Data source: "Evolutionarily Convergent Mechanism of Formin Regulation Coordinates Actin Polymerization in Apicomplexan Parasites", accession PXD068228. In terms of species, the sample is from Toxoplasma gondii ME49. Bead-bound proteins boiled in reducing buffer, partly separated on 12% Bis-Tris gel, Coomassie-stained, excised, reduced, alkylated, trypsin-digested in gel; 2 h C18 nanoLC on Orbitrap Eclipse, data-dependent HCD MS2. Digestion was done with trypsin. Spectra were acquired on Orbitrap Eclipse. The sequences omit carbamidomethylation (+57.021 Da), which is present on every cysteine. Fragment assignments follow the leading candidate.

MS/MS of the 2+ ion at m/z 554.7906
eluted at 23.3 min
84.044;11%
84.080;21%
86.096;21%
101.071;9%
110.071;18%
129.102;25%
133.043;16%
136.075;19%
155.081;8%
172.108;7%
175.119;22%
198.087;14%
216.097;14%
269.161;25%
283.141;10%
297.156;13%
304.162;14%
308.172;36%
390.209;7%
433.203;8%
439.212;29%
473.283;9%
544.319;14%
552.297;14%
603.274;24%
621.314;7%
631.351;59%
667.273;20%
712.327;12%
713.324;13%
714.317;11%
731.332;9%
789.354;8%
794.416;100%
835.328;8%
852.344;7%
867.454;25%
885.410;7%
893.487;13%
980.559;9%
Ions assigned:
  84.044 immonium Q-17
  101.071 immonium Q
  136.075 immonium Y
  175.119 y1
  198.087 b3-18
  216.097 b3
  297.156 b4-18
  473.283 y4
  544.319 y5
  631.351 y6
  794.416 y7
  893.487 y8
Peptide matches:
  GGTVYSAAVQR	99%
PTMs: none | Monoisotopic mass: 1107.5673 Da | Mass error: -0.6 ppm | Explained intensity: 42% | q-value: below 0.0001 | Measured neutral mass: 1107.567 Da | Order not fixed by the main ion series: G1-T3, A8-Q10
Looks chimeric with: AVHMICPGQSM[+15.9949]EER (3+), giving y2 304.162, b3 308.172, y3 433.203, b4 439.212, b5 552.297, y5 667.273, b6 712.327